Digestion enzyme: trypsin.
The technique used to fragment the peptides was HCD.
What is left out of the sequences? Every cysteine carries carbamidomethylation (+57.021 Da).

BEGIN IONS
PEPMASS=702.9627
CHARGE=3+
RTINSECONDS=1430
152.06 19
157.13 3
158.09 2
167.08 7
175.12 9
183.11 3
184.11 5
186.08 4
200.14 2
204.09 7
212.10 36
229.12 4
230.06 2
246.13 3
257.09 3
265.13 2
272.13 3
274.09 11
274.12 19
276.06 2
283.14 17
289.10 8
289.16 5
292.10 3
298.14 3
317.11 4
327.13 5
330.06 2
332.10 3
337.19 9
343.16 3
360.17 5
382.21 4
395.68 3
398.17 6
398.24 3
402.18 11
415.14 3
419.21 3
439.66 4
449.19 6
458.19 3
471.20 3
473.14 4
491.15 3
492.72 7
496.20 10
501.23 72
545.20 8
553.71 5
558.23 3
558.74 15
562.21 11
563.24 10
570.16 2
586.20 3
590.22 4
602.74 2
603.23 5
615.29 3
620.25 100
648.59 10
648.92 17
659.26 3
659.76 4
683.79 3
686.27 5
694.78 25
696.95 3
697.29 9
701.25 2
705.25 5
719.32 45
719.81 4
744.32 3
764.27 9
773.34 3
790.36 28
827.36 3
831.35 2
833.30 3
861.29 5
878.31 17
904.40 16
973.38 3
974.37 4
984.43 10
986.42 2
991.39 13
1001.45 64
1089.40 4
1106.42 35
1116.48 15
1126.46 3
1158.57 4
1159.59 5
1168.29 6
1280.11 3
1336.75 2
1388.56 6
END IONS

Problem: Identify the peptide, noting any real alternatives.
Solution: LCQCSDNIDPNAVGNCNR
How sure: almost certain

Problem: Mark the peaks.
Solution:
  620.25 y5
  501.23 y9++
  1001.45 y9
  719.32 y6
  212.10 PN internal
  1106.42 b9
  790.36 y7
  274.12 b2
  878.31 b7
  283.14 PNA internal
  904.40 y8
  558.74 y10++
  1116.48 y10
  991.39 b8
  562.21 b4
  402.18 b3
  563.24 y4
  984.43 y9-NH3
  175.12 y1
  697.29 prec-NH3+++
  764.27 b6
  289.10 CQ internal
  492.72 y9-NH3++
  398.17 DPNA internal
  1388.56 b12
  449.19 y3
  184.11 PN-CO internal
  289.16 y2
  360.17 y6++
  603.23 y5-NH3
  861.29 b7-NH3
  327.13 DPN internal
  229.12 ID internal
  974.37 b8-NH3
  317.11 SDN internal
  1089.40 b9-NH3
  382.21 PNAV internal
  395.68 y7++
  458.19 DNID internal
  696.95 prec-H2O+++
  491.15 QCSD internal
  773.34 y14++
  973.38 b8-H2O
  272.13 y2-NH3
  615.29 y11++
  332.10 GNC internal
  343.16 DNI internal
  246.13 a2
  158.09 y1-NH3

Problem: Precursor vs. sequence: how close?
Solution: By calculation the m/z is 702.9632, which means an error of -0.7 ppm.

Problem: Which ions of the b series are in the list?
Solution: b2, b3, b4, b6, b7, b8, b9 and b12.

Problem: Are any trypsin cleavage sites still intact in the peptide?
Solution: None present.

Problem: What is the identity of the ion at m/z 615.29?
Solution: The peak at m/z 615.29 belongs to y11++, i.e. the last 11 residues (IDPNAVGNCNR), charge 2+.